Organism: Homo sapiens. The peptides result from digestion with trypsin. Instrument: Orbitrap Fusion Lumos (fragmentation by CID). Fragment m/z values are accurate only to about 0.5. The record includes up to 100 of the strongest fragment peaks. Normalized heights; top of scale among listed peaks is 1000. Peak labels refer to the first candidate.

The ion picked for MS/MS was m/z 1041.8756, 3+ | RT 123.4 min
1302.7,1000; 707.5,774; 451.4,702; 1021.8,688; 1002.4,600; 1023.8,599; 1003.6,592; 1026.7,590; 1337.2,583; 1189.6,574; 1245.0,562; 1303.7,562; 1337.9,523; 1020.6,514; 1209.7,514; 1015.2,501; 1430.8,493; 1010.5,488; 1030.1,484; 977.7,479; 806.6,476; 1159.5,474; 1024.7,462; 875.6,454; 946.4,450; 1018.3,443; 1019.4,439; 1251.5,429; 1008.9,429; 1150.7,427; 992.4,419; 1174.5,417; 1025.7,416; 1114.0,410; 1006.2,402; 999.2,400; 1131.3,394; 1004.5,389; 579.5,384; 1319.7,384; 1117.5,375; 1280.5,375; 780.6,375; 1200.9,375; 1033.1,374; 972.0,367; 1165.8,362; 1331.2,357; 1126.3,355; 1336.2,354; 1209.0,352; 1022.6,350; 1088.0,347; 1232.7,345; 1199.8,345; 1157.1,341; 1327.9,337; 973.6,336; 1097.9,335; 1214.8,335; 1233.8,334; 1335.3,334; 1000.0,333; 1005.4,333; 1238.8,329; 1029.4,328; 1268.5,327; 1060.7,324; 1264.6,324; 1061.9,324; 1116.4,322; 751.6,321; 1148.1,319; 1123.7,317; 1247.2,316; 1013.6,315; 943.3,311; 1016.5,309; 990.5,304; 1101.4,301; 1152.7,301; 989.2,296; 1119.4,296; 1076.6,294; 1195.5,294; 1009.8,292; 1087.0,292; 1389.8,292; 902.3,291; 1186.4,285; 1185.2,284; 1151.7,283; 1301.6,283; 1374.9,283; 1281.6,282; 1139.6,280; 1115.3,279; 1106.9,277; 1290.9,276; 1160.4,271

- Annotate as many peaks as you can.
  y1 +K[+304.2071]: 451.4
y2 +Q: 579.5
y3 +Q: 707.5
y4 +V: 806.6
y6 +PV: 1002.4
y7 +D: 1117.5
y8 +D: 1232.7
y9 +S: 1319.7
b5: 875.6
b7 +SN: 1076.6
b8 +L: 1189.6
b9 +I: 1302.7
b10 +Q: 1430.8
b11 2+ +E: 780.6
b14 2+ +MNS: 946.4
b18 2+: 1159.5
b21 2+ +VQQ: 1337.2
y9-H2O: 1301.6
y8 M+1: 1233.8

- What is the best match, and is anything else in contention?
  [+304.2071]-NVDEISNLIQEMNSDDPVVQQK[+304.2071], 99%

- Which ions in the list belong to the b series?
  b5, b7, b8, b9, b10, b11, b14, b18 and b21.